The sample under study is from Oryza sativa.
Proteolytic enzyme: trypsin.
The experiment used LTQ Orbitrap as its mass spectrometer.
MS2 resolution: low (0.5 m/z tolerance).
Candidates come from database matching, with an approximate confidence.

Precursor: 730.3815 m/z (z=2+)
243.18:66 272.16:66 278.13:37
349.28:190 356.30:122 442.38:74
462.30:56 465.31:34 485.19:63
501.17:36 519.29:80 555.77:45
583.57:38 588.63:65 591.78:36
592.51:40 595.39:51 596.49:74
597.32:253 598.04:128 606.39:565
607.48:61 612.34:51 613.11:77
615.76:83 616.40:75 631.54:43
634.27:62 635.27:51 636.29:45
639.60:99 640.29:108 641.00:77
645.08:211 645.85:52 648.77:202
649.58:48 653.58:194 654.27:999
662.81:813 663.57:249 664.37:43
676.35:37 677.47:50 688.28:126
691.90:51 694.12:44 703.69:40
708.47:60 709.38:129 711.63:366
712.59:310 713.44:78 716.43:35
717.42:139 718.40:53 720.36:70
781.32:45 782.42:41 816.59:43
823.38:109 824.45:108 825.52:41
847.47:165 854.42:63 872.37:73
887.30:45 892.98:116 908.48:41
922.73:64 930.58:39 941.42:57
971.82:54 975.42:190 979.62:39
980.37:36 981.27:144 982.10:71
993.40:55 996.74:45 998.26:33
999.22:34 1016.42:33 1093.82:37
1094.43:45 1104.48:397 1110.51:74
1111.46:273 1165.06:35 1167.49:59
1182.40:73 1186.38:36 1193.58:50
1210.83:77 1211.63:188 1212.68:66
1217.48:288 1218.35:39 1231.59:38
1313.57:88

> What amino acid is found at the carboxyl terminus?
It is lysine (K).

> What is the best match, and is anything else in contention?
- NQIEQIQSGIAMK (secure)

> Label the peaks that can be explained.
243.18	b2
278.13	y2
349.28	y3
356.30	b3
462.30	y4
485.19	b4
519.29	y5
595.39	b5-H2O
606.39	y6
607.48	y6 13C
613.11	b5
708.47	b6-H2O
709.38	b6-NH3
716.43	y7-H2O
717.42	y7-NH3
718.40	y7-NH3 13C
847.47	y8
854.42	b7
941.42	b8
975.42	y9
1094.43	b10-NH3
1104.48	y10
1111.46	b10
1217.48	y11
1218.35	y11 13C
1313.57	b12